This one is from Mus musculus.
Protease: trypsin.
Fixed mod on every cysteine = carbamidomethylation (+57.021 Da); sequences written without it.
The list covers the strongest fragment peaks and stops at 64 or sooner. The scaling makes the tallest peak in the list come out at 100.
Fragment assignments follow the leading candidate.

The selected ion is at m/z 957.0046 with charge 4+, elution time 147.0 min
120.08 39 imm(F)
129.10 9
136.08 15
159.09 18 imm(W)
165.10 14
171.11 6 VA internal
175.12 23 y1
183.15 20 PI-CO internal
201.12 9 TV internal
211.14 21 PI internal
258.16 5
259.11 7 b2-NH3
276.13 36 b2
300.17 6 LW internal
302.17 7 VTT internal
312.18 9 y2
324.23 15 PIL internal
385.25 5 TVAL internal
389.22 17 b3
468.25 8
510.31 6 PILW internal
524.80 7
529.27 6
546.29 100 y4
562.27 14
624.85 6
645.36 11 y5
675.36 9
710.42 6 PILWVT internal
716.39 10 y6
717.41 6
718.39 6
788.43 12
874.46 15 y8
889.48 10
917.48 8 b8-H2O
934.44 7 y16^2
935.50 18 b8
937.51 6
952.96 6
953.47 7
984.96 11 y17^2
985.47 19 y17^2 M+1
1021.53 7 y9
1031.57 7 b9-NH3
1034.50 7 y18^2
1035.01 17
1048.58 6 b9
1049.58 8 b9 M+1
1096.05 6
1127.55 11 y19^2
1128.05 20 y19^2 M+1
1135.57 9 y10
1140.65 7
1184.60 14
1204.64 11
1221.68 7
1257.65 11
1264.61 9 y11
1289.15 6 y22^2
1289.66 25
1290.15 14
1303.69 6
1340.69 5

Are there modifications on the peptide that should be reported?
Yep: oxidation on M21.

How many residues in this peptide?
It contains 33 residues.

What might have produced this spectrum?
- FQLFQTVALVTPILWVTTQNM(ox)LENFSAAVPHHR - 99%

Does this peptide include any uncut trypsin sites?
No missed cleavages.